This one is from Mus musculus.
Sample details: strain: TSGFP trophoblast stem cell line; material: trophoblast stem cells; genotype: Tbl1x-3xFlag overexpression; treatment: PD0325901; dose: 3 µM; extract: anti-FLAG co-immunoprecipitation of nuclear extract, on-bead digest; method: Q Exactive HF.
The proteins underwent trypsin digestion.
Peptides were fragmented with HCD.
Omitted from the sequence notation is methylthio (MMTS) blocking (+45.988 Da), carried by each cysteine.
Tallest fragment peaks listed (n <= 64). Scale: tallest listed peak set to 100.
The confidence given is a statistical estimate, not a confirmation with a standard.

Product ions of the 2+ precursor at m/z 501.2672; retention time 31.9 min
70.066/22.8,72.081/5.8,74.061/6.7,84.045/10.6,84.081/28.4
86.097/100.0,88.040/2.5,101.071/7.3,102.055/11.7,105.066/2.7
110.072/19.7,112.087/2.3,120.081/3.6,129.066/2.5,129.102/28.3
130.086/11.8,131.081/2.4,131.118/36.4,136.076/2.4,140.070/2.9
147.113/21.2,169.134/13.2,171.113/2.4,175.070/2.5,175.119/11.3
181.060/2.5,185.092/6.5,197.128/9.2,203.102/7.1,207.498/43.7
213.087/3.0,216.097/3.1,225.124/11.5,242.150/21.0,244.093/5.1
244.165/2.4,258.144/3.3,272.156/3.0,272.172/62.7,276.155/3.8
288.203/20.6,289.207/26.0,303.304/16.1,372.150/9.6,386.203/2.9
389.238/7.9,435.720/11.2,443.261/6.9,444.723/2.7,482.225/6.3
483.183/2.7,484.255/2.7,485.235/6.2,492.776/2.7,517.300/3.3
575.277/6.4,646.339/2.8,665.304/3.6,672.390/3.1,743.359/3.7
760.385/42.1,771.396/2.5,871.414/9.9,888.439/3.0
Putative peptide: LQNEQLEK
Assignment confidence: very strong
Modified residues: none | Molecular formula: C42H72N12O16 | Calculated monoisotopic mass: 1000.5189 Da | Matched intensity: 48% | Cleavages seen: 7 of 7 | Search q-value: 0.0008 | Protein: Nucleoprotein TPR (Tpr, F6ZDS4) | Location: 766-773 | Organism: Mus musculus | Precursor neutral mass: 1000.520 Da | Residues the ladder does not order: none
Marked peaks: 147.11 y1+ | 276.16 y2+ | 389.24 y3+ | 517.30 y4+ | 646.34 y5+ | 760.39 y6+ | 888.44 y7+ | 444.72 y7++ | 242.15 b2+ | 485.24 b4+ | 129.10 y1-H2O+ | 130.09 y1-NH3+ | 258.14 y2-H2O+ | 743.36 y6-NH3+ | 871.41 y7-NH3+ | 435.72 y7-H2O++ | 225.12 b2-NH3+ | 372.15 internal-QNE | 84.05 immonium E-H2O | 84.08 immonium K-NH3 | 86.10 immonium L/I | 101.07 immonium Q | 102.06 immonium E